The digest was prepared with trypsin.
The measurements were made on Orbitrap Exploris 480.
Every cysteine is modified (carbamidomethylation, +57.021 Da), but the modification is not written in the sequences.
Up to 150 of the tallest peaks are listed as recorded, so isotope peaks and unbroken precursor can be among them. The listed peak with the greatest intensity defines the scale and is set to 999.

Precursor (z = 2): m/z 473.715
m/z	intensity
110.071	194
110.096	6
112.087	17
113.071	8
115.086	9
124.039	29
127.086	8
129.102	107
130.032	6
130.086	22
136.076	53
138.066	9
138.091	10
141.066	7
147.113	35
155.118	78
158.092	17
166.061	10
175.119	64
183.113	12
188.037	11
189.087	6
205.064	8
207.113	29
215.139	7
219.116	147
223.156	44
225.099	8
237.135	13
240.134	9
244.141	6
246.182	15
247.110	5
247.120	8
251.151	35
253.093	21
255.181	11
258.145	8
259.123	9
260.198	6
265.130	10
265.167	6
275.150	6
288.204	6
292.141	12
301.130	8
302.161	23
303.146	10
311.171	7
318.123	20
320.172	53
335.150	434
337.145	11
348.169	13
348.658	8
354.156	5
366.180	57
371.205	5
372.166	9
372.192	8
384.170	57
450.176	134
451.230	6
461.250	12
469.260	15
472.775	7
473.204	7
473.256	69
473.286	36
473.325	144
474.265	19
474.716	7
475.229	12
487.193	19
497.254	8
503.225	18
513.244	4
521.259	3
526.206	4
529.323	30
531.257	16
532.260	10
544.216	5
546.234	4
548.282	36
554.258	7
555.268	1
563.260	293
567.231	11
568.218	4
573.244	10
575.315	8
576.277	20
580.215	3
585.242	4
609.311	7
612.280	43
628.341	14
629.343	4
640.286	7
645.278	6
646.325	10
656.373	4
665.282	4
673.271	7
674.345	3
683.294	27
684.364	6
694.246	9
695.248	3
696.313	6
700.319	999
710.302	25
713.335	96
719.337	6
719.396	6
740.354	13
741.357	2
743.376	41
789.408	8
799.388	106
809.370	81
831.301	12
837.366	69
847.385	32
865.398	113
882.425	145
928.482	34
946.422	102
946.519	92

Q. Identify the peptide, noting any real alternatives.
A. M(ox)VHIDCR
Estimated probability: 99%
Lower-ranked matches: none

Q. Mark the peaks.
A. 110.071: immonium H; 112.087: immonium R-NH3; 158.092: y1-NH3; 175.119: y1; 183.113: b2-CH4SO; 219.116: a2; 223.156: int(HI-CO); 237.135: int(VH); 247.110: b2; 251.151: int(HI); 318.123: y2-NH3; 320.172: b3-CH4SO; 335.150: y2; 366.180: int(HID); 384.170: b3; 450.176: y3; 469.260: a4; 497.254: b4; 526.206: int(HIDC); 546.234: y4-NH3; 548.282: b5-CH4SO; 563.260: y4; 612.280: b5; 683.294: y5-NH3; 700.319: y5; 799.388: y6; 946.422: precursor
Probably co-isolated: AYHDWQK [z=2] - 147.113: y1; 372.166: b3; 461.250: y3; 487.193: b4; 576.277: y4; 673.271: b5; 713.335: y5